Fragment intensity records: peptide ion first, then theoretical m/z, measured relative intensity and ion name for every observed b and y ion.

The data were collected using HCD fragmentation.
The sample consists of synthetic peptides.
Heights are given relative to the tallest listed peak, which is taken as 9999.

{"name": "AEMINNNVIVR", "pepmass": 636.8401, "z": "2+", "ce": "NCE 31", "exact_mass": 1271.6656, "peakList": [[175.119, 2671, "y1"], [201.087, 9174, "b2"], [274.187, 1792, "y2"], [332.127, 3169, "b3"], [387.271, 1767, "y3"], [445.212, 283, "b4"], [471.280, 191, "y8++"], [486.340, 781, "y4"], [536.800, 85, "y9++"], [600.383, 1018, "y5"], [714.426, 2165, "y6"], [787.340, 128, "b7"], [828.469, 9999, "y7"], [886.409, 159, "b8"], [941.553, 3342, "y8"], [1072.593, 2029, "y9"], [1201.636, 53, "y10"]]}

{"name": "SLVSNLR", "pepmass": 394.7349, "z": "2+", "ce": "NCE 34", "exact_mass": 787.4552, "peakList": [[175.119, 4897, "y1"], [201.123, 2951, "b2"], [288.203, 684, "y2"], [300.192, 111, "b3"], [402.246, 599, "y3"], [489.278, 6352, "y4"], [588.346, 9999, "y5"], [701.430, 161, "y6"]]}

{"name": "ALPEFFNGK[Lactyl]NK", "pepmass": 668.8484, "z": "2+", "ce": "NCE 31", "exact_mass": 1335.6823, "peakList": [[147.113, 1286, "y1"], [185.128, 1306, "b2"], [261.156, 1830, "y2"], [282.181, 258, "b3"], [411.224, 345, "b4"], [461.272, 642, "y3"], [463.740, 83, "y7++"], [518.293, 2265, "y4"], [538.774, 61, "b9++"], [576.788, 9999, "y9++"], [632.336, 3156, "y5"], [633.330, 934, "y10++"], [705.361, 82, "b6"], [779.405, 4008, "y6"], [926.473, 7709, "y7"], [1055.516, 3029, "y8"], [1152.568, 3069, "y9"]]}

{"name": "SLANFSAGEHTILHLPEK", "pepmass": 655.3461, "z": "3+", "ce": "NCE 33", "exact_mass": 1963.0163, "peakList": [[147.113, 2063, "y1"], [187.108, 85, "y3++"], [201.123, 6132, "b2"], [272.160, 983, "b3"], [276.155, 735, "y2"], [373.208, 9999, "y3"], [386.203, 507, "b4"], [486.292, 1870, "y4"], [533.272, 246, "b5"], [544.317, 595, "y9++"], [623.351, 956, "y5"], [637.349, 750, "y11++"], [672.867, 1246, "y12++"], [716.383, 2206, "y13++"], [736.435, 718, "y6"], [789.917, 1587, "y14++"], [846.939, 1125, "y15++"], [849.519, 452, "y7"], [882.457, 2871, "y16++"], [950.567, 926, "y8"], [1087.626, 917, "y9"], [1216.668, 208, "y10"], [1273.690, 801, "y11"], [1344.727, 535, "y12"], [1431.759, 494, "y13"]]}

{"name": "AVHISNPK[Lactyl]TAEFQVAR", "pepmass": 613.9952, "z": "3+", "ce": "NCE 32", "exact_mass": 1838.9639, "peakList": [[171.113, 978, "b2"], [175.119, 3293, "y1"], [246.156, 1913, "y2"], [308.172, 3247, "b3"], [310.679, 254, "y5++"], [345.224, 1848, "y3"], [375.201, 651, "y6++"], [421.256, 3081, "b4"], [460.253, 810, "b8++"], [473.283, 1922, "y4"], [508.288, 1446, "b5"], [510.777, 1640, "b9++"], [546.296, 385, "b10++"], [561.301, 1185, "y9++"], [609.828, 1832, "y10++"], [620.352, 6132, "y5"], [622.331, 5595, "b6"], [666.849, 198, "y11++"], [684.351, 46, "b12++"], [719.383, 1726, "b7"], [749.394, 3940, "y6"], [820.431, 5673, "y7"], [919.500, 1027, "b8"], [921.479, 9999, "y8"], [1020.547, 35, "b9"], [1091.584, 104, "b10"], [1121.595, 524, "y9"], [1220.627, 95, "b11"]]}

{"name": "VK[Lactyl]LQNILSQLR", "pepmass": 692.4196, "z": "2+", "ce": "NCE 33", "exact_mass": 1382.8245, "peakList": [[175.119, 784, "y1"], [288.203, 439, "y2"], [300.192, 5268, "b2"], [413.276, 1318, "b3"], [416.262, 327, "y3"], [441.276, 108, "b7++"], [503.294, 1919, "y4"], [541.334, 135, "b4"], [616.378, 3210, "y5"], [642.885, 93, "y10++"], [655.377, 210, "b5"], [729.462, 1240, "y6"], [768.461, 206, "b6"], [843.505, 3703, "y7"], [971.563, 5278, "y8"], [1084.647, 9999, "y9"], [1096.636, 99, "b9"], [1284.763, 229, "y10"]]}

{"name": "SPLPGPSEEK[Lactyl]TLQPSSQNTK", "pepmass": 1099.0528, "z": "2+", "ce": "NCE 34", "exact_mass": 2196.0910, "peakList": [[147.113, 441, "y1"], [185.092, 2671, "b2"], [248.160, 667, "y2"], [298.176, 1054, "b3"], [362.203, 1318, "y3"], [452.250, 629, "b5"], [490.262, 636, "y4"], [577.294, 964, "y5"], [664.326, 659, "y6"], [761.379, 9999, "y7"], [873.431, 1246, "y15++"], [889.437, 1346, "y8"], [950.468, 4672, "y17++"], [1002.521, 1225, "y9"], [1007.010, 976, "y18++"], [1103.569, 1581, "y10"], [1303.685, 1142, "y11"]]}

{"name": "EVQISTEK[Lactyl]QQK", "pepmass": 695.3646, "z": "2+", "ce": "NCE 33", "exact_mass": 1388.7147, "peakList": [[147.113, 1016, "y1"], [229.118, 1492, "b2"], [275.171, 784, "y2"], [357.177, 3755, "b3"], [403.230, 955, "y3"], [470.261, 300, "b4"], [603.346, 1870, "y4"], [732.389, 1899, "y5"], [833.436, 3000, "y6"], [920.468, 9999, "y7"], [1033.552, 4831, "y8"], [1161.611, 1041, "y9"]]}

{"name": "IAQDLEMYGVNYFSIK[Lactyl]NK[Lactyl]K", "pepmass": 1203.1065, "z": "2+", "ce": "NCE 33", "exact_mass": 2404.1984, "peakList": [[147.113, 291, "y1"], [185.128, 1233, "b2"], [313.187, 1120, "b3"], [347.229, 3191, "y2"], [428.214, 3884, "b4"], [461.272, 4228, "y3"], [541.298, 427, "b5"], [661.388, 9999, "y4"], [670.341, 964, "b6"], [774.472, 2340, "y5"], [801.381, 423, "b7"], [861.504, 4389, "y6"], [964.444, 646, "b8"], [1008.572, 3379, "y7"], [1171.636, 2125, "y8"], [1285.679, 4099, "y9"], [1384.747, 1059, "y10"], [1441.769, 4907, "y11"], [1604.832, 2910, "y12"], [1735.872, 1568, "y13"], [1864.915, 496, "y14"]]}

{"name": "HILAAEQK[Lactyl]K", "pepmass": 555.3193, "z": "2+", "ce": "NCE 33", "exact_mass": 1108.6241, "peakList": [[147.113, 7841, "y1"], [251.150, 7441, "b2"], [347.229, 2888, "y2"], [364.234, 884, "b3"], [435.271, 727, "b4"], [482.267, 837, "b8++"], [506.309, 810, "b5"], [604.330, 876, "y4"], [635.351, 858, "b6"], [675.367, 1301, "y5"], [746.404, 2778, "y6"], [763.410, 709, "b7"], [859.488, 9999, "y7"], [963.526, 5561, "b8"], [972.572, 2529, "y8"]]}

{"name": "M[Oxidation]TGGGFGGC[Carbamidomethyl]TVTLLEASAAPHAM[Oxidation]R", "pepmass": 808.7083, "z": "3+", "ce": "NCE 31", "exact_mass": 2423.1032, "peakList": [[175.119, 3320, "y1"], [265.629, 182, "y4++"], [306.112, 655, "b3"], [314.155, 4245, "y5++"], [322.154, 331, "y2"], [349.674, 933, "y6++"], [363.133, 545, "b4"], [393.191, 1175, "y3"], [420.155, 446, "b5"], [428.708, 206, "y8++"], [528.748, 475, "y10++"], [530.250, 294, "y4"], [567.223, 674, "b6"], [585.290, 240, "y11++"], [624.245, 264, "b7"], [627.303, 9999, "y5"], [681.266, 195, "b8"], [692.356, 555, "y13++"], [698.340, 1772, "y6"], [741.890, 238, "y14++"], [769.377, 1931, "y7"], [792.414, 2463, "y15++"], [856.409, 4511, "y8"], [900.940, 1179, "y17++"], [927.447, 3545, "y9"], [929.451, 1045, "y18++"], [1002.985, 138, "y19++"], [1056.489, 4643, "y10"], [1060.007, 445, "y21++"], [1088.517, 183, "y22++"], [1125.503, 356, "b23++"], [1169.573, 1972, "y11"], [1282.657, 535, "y12"], [1383.705, 629, "y13"], [1482.773, 126, "y14"], [1568.708, 86, "b16"], [1583.821, 93, "y15"]]}

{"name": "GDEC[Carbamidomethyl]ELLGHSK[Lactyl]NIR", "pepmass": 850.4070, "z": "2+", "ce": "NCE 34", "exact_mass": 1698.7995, "peakList": [[173.056, 543, "b2"], [175.119, 2325, "y1"], [288.203, 615, "y2"], [302.098, 956, "b3"], [402.246, 518, "y3"], [689.394, 2995, "y5"], [826.453, 2719, "y6"], [883.474, 9999, "y7"], [996.559, 6005, "y8"], [1109.643, 2273, "y9"], [1238.685, 1219, "y10"]]}

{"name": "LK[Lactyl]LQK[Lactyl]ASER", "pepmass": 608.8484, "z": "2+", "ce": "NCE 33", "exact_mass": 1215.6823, "peakList": [[175.119, 778, "y1"], [304.162, 191, "y2"], [314.207, 3430, "b2"], [391.194, 787, "y3"], [395.706, 100, "y6++"], [427.292, 605, "b3"], [452.248, 149, "y7++"], [462.231, 1449, "y4"], [552.306, 327, "y8++"], [555.350, 88, "b4"], [662.347, 2104, "y5"], [755.466, 60, "b5"], [790.405, 3962, "y6"], [903.489, 9999, "y7"], [1103.605, 951, "y8"]]}

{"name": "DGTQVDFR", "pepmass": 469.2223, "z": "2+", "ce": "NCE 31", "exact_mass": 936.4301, "peakList": [[173.056, 1428, "b2"], [175.119, 2651, "y1"], [274.103, 1009, "b3"], [322.187, 9999, "y2"], [332.674, 341, "y5++"], [383.198, 230, "y6++"], [402.162, 499, "b4"], [437.214, 3813, "y3"], [536.283, 5429, "y4"], [616.257, 82, "b6"], [664.341, 3906, "y5"], [765.389, 574, "y6"], [822.410, 98, "y7"]]}